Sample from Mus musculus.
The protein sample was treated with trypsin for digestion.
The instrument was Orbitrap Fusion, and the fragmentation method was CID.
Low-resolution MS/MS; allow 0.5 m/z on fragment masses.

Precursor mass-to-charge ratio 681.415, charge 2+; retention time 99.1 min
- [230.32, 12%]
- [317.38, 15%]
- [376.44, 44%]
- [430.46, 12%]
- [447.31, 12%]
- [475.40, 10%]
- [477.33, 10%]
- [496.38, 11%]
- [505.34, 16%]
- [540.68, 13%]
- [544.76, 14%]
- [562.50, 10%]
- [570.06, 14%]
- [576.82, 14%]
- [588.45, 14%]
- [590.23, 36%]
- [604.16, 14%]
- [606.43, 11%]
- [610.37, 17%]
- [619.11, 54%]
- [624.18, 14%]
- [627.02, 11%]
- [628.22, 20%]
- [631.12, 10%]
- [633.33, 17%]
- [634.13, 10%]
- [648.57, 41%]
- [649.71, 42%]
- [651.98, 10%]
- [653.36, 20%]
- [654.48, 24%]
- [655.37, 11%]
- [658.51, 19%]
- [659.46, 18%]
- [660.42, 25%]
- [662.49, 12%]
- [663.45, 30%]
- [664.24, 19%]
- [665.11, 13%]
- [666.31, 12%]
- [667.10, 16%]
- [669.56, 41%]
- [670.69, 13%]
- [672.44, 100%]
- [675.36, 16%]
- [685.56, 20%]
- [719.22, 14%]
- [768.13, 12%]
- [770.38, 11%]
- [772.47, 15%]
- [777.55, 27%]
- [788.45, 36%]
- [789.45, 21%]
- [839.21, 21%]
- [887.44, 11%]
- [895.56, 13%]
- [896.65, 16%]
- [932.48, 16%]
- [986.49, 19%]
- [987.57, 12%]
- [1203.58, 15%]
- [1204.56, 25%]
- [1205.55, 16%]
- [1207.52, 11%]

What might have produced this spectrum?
{"[TMT6plex]-SIC[Carbamidomethyl]SPLVK[TMT6plex]": 0.99}

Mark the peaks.
m/z 475.40: y(2)
m/z 588.45: y(3)
m/z 590.23: b(3)
m/z 672.44: p-H2O 2+
m/z 685.56: y(4)
m/z 772.47: y(5)
m/z 887.44: b(6)
m/z 932.48: y(6)
m/z 986.49: b(7)
m/z 987.57: b(7) iso1

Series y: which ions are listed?
y2, y3, y4, y5 and y6.

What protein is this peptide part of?
Myoferlin (Myof, Q69ZN7), residues 1217 to 1224.

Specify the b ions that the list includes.
b3, b6 and b7.

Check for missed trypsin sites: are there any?
None were missed.